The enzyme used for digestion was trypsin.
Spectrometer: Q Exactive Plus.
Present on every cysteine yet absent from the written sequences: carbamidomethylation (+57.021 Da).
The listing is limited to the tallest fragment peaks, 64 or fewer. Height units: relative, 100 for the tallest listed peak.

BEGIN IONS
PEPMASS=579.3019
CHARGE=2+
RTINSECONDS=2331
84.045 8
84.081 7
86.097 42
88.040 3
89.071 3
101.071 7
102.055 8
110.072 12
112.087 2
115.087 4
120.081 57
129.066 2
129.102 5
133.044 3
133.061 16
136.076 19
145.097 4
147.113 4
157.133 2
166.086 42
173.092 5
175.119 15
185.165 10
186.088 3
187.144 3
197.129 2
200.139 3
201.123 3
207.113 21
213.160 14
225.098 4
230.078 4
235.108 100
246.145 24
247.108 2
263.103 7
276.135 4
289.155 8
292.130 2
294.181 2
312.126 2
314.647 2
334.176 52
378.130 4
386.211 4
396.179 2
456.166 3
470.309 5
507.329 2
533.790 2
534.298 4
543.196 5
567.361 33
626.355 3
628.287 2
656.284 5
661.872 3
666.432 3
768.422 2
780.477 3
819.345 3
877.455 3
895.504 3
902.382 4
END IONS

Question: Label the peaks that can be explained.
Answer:
88.04  a1
112.09  immonium R-NH3
120.08  immonium F
175.12  y1
235.11  a2
263.10  b2
294.18  VPP internal
378.13  b3
470.31  y4
567.36  y5
666.43  y6
780.48  y7
895.50  y8

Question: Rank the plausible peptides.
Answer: DFDNVPPVVR
How sure: 0.98

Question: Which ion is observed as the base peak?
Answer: m/z 235.108 is labelled a2, which refers to the first 2 residues (DF), charge 1+, minus CO.

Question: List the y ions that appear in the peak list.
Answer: y1, y4, y5, y6, y7 and y8.

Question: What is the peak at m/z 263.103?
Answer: m/z: 263.103 | Ion: b2 | Description: the first 2 residues (DF), charge 1+

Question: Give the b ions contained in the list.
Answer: b2 and b3.